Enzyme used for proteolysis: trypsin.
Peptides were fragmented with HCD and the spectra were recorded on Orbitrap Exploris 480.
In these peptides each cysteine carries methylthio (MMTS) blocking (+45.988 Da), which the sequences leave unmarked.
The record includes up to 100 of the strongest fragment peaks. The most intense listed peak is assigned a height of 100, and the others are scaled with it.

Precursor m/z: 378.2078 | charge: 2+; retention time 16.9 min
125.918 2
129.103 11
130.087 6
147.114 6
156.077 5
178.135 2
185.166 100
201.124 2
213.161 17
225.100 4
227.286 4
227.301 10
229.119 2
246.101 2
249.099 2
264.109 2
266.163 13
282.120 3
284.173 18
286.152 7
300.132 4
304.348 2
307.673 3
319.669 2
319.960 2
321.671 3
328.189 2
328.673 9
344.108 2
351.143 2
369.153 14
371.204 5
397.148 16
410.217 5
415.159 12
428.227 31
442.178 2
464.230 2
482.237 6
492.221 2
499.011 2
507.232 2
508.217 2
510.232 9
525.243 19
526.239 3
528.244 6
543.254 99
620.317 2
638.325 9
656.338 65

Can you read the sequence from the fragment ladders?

For the precursor at m/z 378.2078 in charge state 2+, the neutral mass is 754.401 Da.

y series, read from the C-terminus, starting from water plus a proton (19.018):
y1 147.114: +128.096 = K
y2 284.173: +137.059 = H
y3 371.204: +87.031 = S
y4 428.227: +57.023 = G
y5 543.254: +115.027 = D
y6 656.338: +113.084 = L/I
Last y ion to MH+: 99.07 = V

b ladder from the N-terminus, baseline proton = 1.007:
b2 213.161: +212.154 = a gap, perhaps L/I + V
b3 328.189: +115.028 = D

The peptide in the match is VLDGSHK, at 754.397 Da by calculation. Caveat: nothing in these steps tells L from I.

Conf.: 0.90
Annotation:
185.166 a2
543.254 y5
656.338 y6
428.227 y4
525.243 y5-H2O
284.173 y2
213.161 b2
397.148 int(DGSH)
266.163 y2-H2O
129.103 y1-H2O
328.673 y6++
638.325 y6-H2O
147.114 y1
130.087 y1-NH3
410.217 y4-H2O
371.204 y3
225.100 int(SH)
282.120 int(GSH)
201.124 int(LD-CO)
319.669 y6-H2O++
229.119 int(LD)
264.109 int(GSH-H2O)
328.189 b3